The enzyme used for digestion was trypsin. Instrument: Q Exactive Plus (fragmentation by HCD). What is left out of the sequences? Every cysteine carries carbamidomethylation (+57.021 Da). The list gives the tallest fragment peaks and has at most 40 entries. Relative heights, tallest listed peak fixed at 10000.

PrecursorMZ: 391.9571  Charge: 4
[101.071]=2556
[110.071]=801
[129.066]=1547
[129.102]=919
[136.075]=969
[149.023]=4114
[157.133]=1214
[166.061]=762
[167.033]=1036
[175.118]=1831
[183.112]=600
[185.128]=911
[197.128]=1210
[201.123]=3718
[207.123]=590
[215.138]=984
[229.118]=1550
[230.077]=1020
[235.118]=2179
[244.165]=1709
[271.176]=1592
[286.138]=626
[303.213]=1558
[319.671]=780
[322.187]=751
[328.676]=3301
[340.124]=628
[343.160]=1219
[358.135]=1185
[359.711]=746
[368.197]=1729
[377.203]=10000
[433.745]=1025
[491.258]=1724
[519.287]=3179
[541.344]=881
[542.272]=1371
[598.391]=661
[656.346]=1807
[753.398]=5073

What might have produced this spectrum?
1. GALDGGLDIPHSEKR, firm

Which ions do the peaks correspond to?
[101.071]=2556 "a2"
[110.071]=801 "H immonium"
[129.066]=1547 "b2"
[129.102]=919 "?"
[136.075]=969 "?"
[149.023]=4114 "?"
[157.133]=1214 "AL-28 internal"
[166.061]=762 "?"
[167.033]=1036 "?"
[175.118]=1831 "y1"
[183.112]=600 "?"
[185.128]=911 "AL internal"
[197.128]=1210 "?"
[201.123]=3718 "LD-28 internal"
[207.123]=590 "PH-28 internal"
[215.138]=984 "?"
[229.118]=1550 "LD internal"
[230.077]=1020 "DGG internal"
[235.118]=2179 "PH internal"
[244.165]=1709 "?"
[271.176]=1592 "?"
[286.138]=626 "LDG internal"
[303.213]=1558 "y2"
[319.671]=780 "y5-18^2+"
[322.187]=751 "?"
[328.676]=3301 "y5^2+"
[340.124]=628 "?"
[343.160]=1219 "LDGG internal"
[358.135]=1185 "?"
[359.711]=746 "?"
[368.197]=1729 "y6-18^2+"
[377.203]=10000 "y6^2+"
[433.745]=1025 "y7^2+"
[491.258]=1724 "y8^2+"
[519.287]=3179 "y4"
[541.344]=881 "?"
[542.272]=1371 "?"
[598.391]=661 "?"
[656.346]=1807 "y5"
[753.398]=5073 "y6"

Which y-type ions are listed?
y1, y2, y4, y5, y6, y7 and y8.